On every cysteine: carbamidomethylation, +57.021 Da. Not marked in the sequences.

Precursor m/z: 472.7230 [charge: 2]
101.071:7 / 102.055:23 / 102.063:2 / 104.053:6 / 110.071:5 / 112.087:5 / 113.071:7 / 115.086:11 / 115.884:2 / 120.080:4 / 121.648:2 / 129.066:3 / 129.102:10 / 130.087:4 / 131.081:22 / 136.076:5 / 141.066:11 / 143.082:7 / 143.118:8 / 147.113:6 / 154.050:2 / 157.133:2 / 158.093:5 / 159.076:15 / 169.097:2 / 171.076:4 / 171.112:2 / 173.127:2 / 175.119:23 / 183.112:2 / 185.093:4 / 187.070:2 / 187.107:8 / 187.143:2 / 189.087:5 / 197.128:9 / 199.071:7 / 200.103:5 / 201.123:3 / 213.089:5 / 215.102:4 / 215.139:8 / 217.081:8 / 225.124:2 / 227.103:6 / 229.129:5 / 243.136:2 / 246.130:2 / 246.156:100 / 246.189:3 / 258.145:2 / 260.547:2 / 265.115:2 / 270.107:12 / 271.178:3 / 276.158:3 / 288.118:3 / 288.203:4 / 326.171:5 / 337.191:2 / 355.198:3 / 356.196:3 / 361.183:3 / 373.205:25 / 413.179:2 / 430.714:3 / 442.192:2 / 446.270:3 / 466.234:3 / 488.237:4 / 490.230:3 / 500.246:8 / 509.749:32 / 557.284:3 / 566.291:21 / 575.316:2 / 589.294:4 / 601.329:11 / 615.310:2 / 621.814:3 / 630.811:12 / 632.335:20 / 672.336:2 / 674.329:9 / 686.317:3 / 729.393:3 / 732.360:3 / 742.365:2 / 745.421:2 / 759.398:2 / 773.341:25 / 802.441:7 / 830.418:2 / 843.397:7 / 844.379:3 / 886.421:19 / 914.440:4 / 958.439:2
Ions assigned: Imm-E at 102.055, Imm-M at 104.053, y1-H2O+ at 129.102, y1-NH3+ at 130.087, y1+ at 147.113, a2+ at 185.093, b2+ at 213.089, y2-H2O+ at 258.145, y2+ at 276.158, b3+ at 326.171, y3-H2O+ at 355.198, y3+ at 373.205, y4+ at 488.237, y6+ at 732.360, y7-H2O+ at 843.397, y7-NH3+ at 844.379
ID: T[Dehydrated]ELMDPEK [20%] or TE[Dehydrated]LMDPEK [20%]
Precursor neutral mass: 943.431 Da

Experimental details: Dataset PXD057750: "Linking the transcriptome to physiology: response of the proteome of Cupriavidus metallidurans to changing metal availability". The sample was sourced from Cupriavidus metallidurans CH34. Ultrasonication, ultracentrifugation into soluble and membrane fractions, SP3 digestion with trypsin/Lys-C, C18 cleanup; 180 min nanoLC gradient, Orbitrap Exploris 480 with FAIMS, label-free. Recorded for this sample: medium: Tris-buffered mineral salt medium with sodium gluconate. The protein sample was treated with trypsin for digestion. Spectra were acquired by HCD fragmentation; the instrument was Orbitrap Exploris 480.